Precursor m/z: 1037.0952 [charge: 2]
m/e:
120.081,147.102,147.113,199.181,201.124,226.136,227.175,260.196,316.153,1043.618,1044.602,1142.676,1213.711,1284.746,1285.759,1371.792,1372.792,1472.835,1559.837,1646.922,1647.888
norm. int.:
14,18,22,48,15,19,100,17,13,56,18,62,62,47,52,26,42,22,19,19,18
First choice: LLLSSSTSAAVNQLSDIILK (99%)
Formula: C91H161N23O31; Monoisotopic mass: 2072.1729 Da; Explained intensity: 86%; Protein match: Histidine--tRNA ligase, cytoplasmic (LOC101251038, A0A3Q7EPE9); Precursor neutral mass: 2072.176 Da; Stretches of unproven order: L3-S4, N12-I18
Labelled peaks: 147.113 = y1+ +K | 260.196 = y2+ +L | 1043.618 = y9+ | 1142.676 = y10+ +V | 1213.711 = y11+ +A | 1284.746 = y12+ +A | 1371.792 = y13+ +S | 1472.835 = y14+ +T | 1559.837 = y15+ +S | 1646.922 = y16+ +S | 227.175 = b2+ +LL | 199.181 = a2+ | 201.124 = internal LS | 1285.759 = y12+ iso1 | 1372.792 = y13+ iso1

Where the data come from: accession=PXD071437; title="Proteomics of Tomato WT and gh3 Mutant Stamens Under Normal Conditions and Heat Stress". The sample derives from Solanum lycopersicum. Stamens ground, lysed in SDT buffer, FASP tryptic digestion, nano-UPLC coupled to Q Exactive Plus orbitrap mass spectrometer. The sample: strain: Micro-Tom; material: stamens from 10 mm floral buds. Digest: trypsin.